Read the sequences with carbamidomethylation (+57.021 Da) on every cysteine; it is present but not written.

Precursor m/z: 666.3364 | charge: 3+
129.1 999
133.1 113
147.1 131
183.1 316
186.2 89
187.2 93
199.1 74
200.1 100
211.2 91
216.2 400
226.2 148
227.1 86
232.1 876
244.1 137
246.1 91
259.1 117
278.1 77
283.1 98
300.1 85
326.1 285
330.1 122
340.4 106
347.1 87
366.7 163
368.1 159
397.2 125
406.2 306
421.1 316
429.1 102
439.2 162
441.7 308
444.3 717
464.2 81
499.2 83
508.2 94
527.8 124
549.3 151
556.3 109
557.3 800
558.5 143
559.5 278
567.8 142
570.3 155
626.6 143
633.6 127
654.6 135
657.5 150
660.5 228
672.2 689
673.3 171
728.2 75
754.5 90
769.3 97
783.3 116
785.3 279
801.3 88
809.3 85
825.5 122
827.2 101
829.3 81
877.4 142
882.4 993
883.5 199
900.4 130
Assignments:
y2 +GR	232.1
y3 +D	347.1
y4 +P	444.3
y5 +I	557.3
y7 +LD	785.3
y8 +P	882.4
y8++	441.7
y13++	728.2
y16++ +NGK	877.4
b7	801.3
b8 +V	900.4
b7-H2O	783.3
a3 or y3-NH3	330.1
y10++ or b10-H2O++	549.3
y6 or b6	672.2
precursor-H2O+++	660.5
Assignment: ENNGKEEVSKPLDIPDGR (0.99)
Elemental formula: C83H137N25O32 | Monoisotopic mass: 1995.9861 Da | Bond coverage: 10 of 17 | Neutral mass: 1995.987 Da

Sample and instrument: The proteins had been digested by trypsin. Recorded on Orbitrap Fusion Lumos. Fragments were measured at unit resolution, so match them within 0.5 m/z.